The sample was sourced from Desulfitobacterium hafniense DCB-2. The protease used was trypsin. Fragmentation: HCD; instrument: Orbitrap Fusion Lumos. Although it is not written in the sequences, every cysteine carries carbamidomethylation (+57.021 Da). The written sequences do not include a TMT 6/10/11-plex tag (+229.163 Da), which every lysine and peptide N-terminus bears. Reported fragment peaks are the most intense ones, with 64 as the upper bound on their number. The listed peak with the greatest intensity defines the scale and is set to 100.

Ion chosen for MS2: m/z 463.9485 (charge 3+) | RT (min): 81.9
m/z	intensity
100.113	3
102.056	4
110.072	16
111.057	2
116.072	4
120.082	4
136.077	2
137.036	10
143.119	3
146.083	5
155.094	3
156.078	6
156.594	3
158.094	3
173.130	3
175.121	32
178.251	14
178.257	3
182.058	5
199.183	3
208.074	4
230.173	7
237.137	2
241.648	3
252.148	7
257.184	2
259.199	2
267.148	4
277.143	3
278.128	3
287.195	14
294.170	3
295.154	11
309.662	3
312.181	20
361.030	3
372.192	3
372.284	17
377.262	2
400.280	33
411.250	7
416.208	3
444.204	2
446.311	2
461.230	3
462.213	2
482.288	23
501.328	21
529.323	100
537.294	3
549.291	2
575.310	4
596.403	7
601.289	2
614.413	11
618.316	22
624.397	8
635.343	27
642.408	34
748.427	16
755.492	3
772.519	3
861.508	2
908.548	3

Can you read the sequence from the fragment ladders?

The 3+ precursor at m/z 463.9485 corresponds to a neutral mass of 1388.824 Da.

Here is the y series, read from the C-terminus and starting from water plus a proton (19.018):
y1 175.121: +156.103 = R
y2 312.181: +137.060 = H
y3 411.250: +99.069 = V
y4 482.288: +71.038 = A
y5 635.343: +153.055 = H(+15.99)
y6 748.427: +113.084 = L/I
y7 861.508: +113.081 = L/I
MH+ exceeds the last y ion by 528.32, corresponding to possibly L/I + W, after taking off the terminal +229.16

b series, read from the N-terminus, beginning at a proton (1.007):
b1 287.195: +286.188 = G with the terminal +229.16
b2 400.280: +113.085 = L/I
b3 529.323: +129.043 = E
b4 642.408: +113.085 = L/I
b5 755.492: +113.084 = L/I
b6 908.548: +153.056 = H(+15.99)

Answer: the peptide is GLELIH[+15.9949]AVHR, with calculated mass 1388.809 Da. The ladders do not distinguish L from I.

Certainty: 0.90
Fragment matches: 102.056 immonium E; 110.072 immonium H; 156.594 y(2)^2; 158.094 y(1)-17; 175.121 y(1); 230.173 intact tag; 237.137 int. VH; 241.648 y(4)^2; 259.199 a(1); 267.148 int. IH[+15.9949]; 287.195 b(1); 294.170 y(2)-18; 295.154 y(2)-17; 309.662 y(5)-17^2; 312.181 y(2); 372.284 a(2); 400.280 b(2); 411.250 y(3); 461.230 int. H[+15.9949]AVH; 482.288 y(4); 501.328 a(3); 529.323 b(3); 614.413 a(4); 618.316 y(5)-17; 624.397 b(4)-18; 635.343 y(5); 642.408 b(4); 748.427 y(6); 755.492 b(5); 861.508 y(7); 908.548 b(6)